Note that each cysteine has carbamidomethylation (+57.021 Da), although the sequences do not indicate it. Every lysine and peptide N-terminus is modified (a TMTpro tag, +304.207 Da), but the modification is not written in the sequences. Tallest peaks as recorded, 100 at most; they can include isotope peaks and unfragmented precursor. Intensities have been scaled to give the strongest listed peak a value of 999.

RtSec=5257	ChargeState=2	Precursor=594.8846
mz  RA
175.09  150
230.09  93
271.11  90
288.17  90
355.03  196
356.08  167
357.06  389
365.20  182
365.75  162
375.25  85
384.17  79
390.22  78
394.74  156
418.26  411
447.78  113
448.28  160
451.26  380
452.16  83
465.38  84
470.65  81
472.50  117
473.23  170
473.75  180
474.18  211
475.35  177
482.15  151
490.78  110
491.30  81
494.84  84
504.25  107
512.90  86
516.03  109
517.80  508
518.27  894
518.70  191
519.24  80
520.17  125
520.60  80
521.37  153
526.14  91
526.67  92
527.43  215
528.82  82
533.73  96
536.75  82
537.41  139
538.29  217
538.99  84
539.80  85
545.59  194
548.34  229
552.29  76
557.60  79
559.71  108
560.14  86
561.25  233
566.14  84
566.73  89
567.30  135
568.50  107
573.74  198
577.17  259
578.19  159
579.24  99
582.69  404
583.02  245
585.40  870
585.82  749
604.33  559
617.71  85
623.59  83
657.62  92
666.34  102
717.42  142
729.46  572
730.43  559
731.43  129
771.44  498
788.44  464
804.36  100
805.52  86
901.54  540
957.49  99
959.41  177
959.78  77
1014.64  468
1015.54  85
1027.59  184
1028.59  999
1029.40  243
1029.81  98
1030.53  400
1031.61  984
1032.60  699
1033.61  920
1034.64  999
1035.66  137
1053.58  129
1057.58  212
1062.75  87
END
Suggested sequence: LGELALLR
Probability correct: 99%
Also possible: none close
Theoretical neutral mass: 1187.7562 Da
Cleavages seen: 6 of 7
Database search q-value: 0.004
Protein's organism: Streptomyces formicae
Measured neutral mass: 1187.755 Da
Termini: one end was not made by the enzyme
Order not shown by the fragments: G2-E3
Peak assignments: 175.09 y1, 288.17 y2, 585.40 y5, 771.44 y7, 418.26 b1, 604.33 b3, 717.42 b4, 788.44 b5, 901.54 b6, 1014.64 b7, 271.11 y2-NH3, 384.17 y3-NH3, 390.22 a1, 585.82 precursor-H2O++, 1015.54 b7 isotope

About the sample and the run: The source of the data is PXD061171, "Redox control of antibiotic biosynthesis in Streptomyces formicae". Sample: Streptomyces formicae. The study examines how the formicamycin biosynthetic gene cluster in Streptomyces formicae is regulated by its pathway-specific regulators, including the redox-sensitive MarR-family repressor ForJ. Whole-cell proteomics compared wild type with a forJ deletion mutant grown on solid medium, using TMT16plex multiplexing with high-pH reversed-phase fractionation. Experimental condition: material: whole-cell biomass; medium: SFM agar; time: 5 days growth. Digested with trypsin. Instrument: Orbitrap Eclipse; fragmentation: CID. Fragment masses are of low resolution, good to about 0.5 m/z.